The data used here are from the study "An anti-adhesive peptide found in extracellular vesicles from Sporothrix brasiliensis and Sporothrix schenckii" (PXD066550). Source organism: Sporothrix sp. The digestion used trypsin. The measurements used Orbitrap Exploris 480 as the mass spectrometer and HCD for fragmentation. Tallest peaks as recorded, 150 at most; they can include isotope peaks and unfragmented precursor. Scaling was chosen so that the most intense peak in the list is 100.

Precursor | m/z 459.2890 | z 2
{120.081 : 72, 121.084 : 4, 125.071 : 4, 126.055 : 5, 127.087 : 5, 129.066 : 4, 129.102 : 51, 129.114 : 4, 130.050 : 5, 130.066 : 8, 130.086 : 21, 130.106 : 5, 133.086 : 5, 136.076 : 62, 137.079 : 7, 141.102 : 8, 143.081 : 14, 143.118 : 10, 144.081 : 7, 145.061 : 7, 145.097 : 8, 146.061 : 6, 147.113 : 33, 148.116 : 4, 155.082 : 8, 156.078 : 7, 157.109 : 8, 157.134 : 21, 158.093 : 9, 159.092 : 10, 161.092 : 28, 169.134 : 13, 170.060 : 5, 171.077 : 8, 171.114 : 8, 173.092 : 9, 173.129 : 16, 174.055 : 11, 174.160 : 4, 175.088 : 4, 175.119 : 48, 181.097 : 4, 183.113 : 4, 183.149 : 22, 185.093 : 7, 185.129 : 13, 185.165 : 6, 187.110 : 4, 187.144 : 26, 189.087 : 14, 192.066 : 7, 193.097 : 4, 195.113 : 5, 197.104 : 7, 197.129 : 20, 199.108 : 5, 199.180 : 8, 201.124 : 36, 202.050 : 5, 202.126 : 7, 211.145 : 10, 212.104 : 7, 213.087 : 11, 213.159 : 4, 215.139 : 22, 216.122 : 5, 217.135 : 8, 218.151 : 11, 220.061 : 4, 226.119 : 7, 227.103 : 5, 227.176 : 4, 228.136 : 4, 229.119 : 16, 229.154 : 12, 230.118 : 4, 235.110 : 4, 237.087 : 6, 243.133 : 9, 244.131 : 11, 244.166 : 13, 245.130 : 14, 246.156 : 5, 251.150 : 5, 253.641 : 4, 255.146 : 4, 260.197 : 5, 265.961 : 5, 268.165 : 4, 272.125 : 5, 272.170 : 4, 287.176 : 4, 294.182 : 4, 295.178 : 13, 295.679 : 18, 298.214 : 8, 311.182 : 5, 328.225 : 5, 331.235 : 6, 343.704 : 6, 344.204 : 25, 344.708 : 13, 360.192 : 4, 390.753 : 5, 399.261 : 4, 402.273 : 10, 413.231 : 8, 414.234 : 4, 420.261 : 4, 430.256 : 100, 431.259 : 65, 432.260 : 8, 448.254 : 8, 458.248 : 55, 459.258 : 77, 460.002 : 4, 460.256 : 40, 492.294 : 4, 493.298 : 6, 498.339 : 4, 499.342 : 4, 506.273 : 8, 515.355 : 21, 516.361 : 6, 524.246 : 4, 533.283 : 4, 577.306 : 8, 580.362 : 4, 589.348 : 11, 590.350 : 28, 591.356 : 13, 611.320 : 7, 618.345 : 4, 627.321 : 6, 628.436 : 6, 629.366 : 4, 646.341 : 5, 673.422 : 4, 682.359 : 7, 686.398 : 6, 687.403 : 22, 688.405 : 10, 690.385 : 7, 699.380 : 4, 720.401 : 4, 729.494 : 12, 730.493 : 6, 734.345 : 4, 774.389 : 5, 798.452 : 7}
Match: TSTILALAK (prob. 99%)
Precursor error: +4.5 ppm | Intensity explained: 16% | Backbone bonds with an ion: 7 of 8 | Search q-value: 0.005
Matched peaks:
* 129.102 = y1-H2O+
* 130.086 = y1-NH3+
* 147.113 = y1+
* 148.116 = y1+ isotope
* 161.092 = a2+
* 171.077 = b2-H2O+
* 189.087 = b2+
* 201.124 = y2-NH3+
* 202.126 = y2-NH3+ isotope
* 218.151 = y2+
* 272.125 = b3-H2O+
* 331.235 = y3+
* 402.273 = y4+
* 498.339 = y5-NH3+
* 515.355 = y5+
* 516.361 = y5+ isotope
* 628.436 = y6+
* 729.494 = y7+
* 730.493 = y7+ isotope